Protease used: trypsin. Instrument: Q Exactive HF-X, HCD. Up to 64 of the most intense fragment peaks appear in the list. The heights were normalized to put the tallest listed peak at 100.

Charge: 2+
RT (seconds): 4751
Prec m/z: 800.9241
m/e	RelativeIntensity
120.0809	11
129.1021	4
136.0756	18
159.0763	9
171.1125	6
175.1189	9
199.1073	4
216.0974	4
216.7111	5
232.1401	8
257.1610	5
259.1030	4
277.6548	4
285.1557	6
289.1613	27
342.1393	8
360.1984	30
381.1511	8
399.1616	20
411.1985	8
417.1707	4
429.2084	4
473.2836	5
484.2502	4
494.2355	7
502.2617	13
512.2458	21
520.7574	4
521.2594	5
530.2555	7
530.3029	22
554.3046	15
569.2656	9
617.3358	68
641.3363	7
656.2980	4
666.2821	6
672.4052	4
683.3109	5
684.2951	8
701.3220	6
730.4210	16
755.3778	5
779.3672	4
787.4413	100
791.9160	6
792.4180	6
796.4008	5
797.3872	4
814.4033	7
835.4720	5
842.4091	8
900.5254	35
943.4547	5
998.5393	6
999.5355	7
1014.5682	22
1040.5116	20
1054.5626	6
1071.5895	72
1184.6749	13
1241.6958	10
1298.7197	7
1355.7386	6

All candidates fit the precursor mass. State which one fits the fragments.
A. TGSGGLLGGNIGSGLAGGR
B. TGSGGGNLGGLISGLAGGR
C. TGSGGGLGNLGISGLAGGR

Best fit: C

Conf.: 99%
Marked peaks: 787.44 [y9]; 1071.59 [y12]; 617.34 [y7]; 900.53 [y10]; 360.20 [y4]; 289.16 [y3]; 530.30 [y6]; 1014.57 [y11]; 512.25 [b7-H2O]; 399.16 [b6-H2O]; 730.42 [y8]; 502.26 [a7]; 1184.67 [y13]; 1241.70 [y14]; 569.27 [b8-H2O]; 175.12 [y1]; 159.08 [b2]; 342.14 [b5-H2O]; 684.30 [b9-NH3]; 232.14 [y2]; 530.26 [b7]; 1298.72 [y15]; 814.40 [b10]; 171.11 [internal GL]; 701.32 [b9]; 792.42 [precursor-H2O^2+ iso1]; 285.16 [internal LGN]; 1355.74 [y16]; 791.92 [precursor-H2O^2+]; 1054.56 [y12-NH3]; 683.31 [b9-H2O]; 796.40 [b10-H2O]; 473.28 [y5]; 417.17 [b6]; 259.10 [internal GSGG]
Likely co-fragmented peptide: KPVLAYYYFNTPTSNSPPNAR [z=3] - 554.30 [y5]; 641.34 [y6]; 672.41 [b6]; 755.38 [y7]; 835.47 [b7]; 842.41 [y8]; 943.45 [y9]; 998.54 [b8]; 1040.51 [y10]